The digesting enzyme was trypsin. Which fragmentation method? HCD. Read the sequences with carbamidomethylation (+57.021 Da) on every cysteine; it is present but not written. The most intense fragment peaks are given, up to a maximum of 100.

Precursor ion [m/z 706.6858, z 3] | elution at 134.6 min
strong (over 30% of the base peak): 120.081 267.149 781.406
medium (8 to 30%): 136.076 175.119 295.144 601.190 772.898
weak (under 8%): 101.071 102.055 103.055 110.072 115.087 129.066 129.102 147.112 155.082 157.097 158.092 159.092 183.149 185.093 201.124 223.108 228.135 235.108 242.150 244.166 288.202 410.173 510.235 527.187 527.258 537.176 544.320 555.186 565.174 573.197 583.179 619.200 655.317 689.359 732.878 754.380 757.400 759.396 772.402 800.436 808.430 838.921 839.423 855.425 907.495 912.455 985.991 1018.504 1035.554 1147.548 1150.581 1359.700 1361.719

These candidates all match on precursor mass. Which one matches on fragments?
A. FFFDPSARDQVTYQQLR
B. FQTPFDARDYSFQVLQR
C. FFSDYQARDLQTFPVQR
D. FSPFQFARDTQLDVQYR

The answer is A. Matched ions (b and y): 14 for A, 2 for B, 4 for C and 3 for D.

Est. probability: 0.99
Marked peaks: 175.119 y1 | 288.202 y2 | 544.320 y4 | 808.430 y6 | 907.495 y7 | 1035.554 y8 | 1150.581 y9 | 689.359 y11++ | 732.878 y12++ | 781.406 y13++ | 838.921 y14++ | 912.455 y15++ | 985.991 y16++ | 295.144 b2 | 158.092 y1-NH3 | 1359.700 y11-H2O | 772.402 y13-H2O++ | 772.898 y13-NH3++ | 267.149 a2 | 157.097 internal-PS-CO | 185.093 internal-PS | 201.124 internal-VT | 228.135 internal-QV | 242.150 internal-QL | 410.173 internal-FFD | 527.258 internal-PSARD | 655.317 internal-PSARDQ | 101.071 immonium Q | 120.081 immonium F | 136.076 immonium Y | 839.423 y14++ isotope